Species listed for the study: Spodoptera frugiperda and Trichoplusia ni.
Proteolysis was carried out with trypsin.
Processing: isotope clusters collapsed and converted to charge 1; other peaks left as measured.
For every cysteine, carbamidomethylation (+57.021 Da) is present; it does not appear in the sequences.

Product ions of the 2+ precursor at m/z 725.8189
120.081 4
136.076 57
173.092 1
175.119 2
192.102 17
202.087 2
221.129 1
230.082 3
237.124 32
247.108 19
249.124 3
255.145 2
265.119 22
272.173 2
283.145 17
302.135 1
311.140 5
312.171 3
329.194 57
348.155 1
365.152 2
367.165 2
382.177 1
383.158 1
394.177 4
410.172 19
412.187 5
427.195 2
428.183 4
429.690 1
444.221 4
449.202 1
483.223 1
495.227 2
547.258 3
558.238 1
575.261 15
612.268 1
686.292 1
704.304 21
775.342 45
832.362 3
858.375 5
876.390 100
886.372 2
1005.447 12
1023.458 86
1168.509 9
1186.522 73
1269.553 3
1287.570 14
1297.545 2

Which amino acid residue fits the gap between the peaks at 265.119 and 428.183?
Between the peaks lies a gap of 163.064, matching tyrosine (Y), for which the residue mass is 163.063.

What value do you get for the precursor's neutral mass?
(m/z − 1.00728) × 2 = 1449.623 Da.

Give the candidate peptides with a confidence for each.
YTYFTAEMDGPR [0.99]

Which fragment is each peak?
mz,ion
175.119,y1
272.173,y2
329.194,y3
444.221,y4
704.304,y6
775.342,y7
1023.458,y9
1186.522,y10
1287.570,y11
265.119,b2
428.183,b3
255.145,y2-NH3
312.171,y3-NH3
427.195,y4-NH3
558.238,y5-NH3
686.292,y6-H2O
429.690,y8-H2O++
1005.447,y9-H2O
1168.509,y10-H2O
1269.553,y11-H2O
247.108,b2-H2O
410.172,b3-H2O
858.375,b7-H2O
237.124,a2
173.092,int. TA
221.129,int. FT-CO
249.124,int. FT
283.145,int. YF-CO
302.135,int. TAE
311.140,int. YF
394.177,int. TYF-H2O
412.187,int. TYF
449.202,int. FTAE
483.223,int. YFTA
120.081,imm(F)
136.076,imm(Y)

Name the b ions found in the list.
b2 and b3.

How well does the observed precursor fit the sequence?
Theoretical m/z = 725.8190, thus error = -0.2 ppm.